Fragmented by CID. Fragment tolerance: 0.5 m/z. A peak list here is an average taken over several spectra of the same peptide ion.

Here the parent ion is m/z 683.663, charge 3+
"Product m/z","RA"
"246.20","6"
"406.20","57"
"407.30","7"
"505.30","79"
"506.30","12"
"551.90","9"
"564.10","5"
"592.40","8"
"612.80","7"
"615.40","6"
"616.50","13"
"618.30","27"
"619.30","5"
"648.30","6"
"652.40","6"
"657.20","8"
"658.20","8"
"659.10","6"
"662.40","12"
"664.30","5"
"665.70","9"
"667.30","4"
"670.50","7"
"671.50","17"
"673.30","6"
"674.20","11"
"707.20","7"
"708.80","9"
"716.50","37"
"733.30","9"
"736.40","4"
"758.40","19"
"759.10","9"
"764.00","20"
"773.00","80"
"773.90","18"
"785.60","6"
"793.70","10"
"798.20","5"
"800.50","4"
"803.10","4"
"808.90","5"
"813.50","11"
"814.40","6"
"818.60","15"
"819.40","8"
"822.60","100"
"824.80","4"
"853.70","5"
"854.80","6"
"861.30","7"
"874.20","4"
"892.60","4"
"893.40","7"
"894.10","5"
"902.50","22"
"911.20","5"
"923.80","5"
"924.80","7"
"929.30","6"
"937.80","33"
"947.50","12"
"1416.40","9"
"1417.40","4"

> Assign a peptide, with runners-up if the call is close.
- KC[Carbamidomethyl]ESEVQQLEEALVC[Carbamidomethyl]AR [99%]

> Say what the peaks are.
246.20 is y2; 406.20 is y3; 407.30 is y3+i; 505.30 is y4; 506.30 is y4+i; 551.90 is b9^2; 616.50 is b10^2; 618.30 is y5; 619.30 is y5+i; 671.50 is y6-H2O; 708.80 is y12^2; 716.50 is b12^2; 733.30 is b6; 764.00 is b13-H2O^2 or y13-H2O^2; 773.00 is y13^2 or b13^2; 800.50 is y7-H2O; 813.50 is b14-H2O^2; 818.60 is y7; 819.40 is y7+i; 822.60 is b14^2; 861.30 is b7; 893.40 is b15-H2O^2; 902.50 is b15^2; 937.80 is b16^2; 947.50 is y8

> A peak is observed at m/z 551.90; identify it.
Peak m/z 551.90 -> b9^2: the first 9 residues (KCESEVQQL), charge 2+.

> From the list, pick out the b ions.
b6, b7, b9, b10, b12, b14, b15 and b16.

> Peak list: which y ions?
y2, y3, y4, y5, y7, y8 and y12.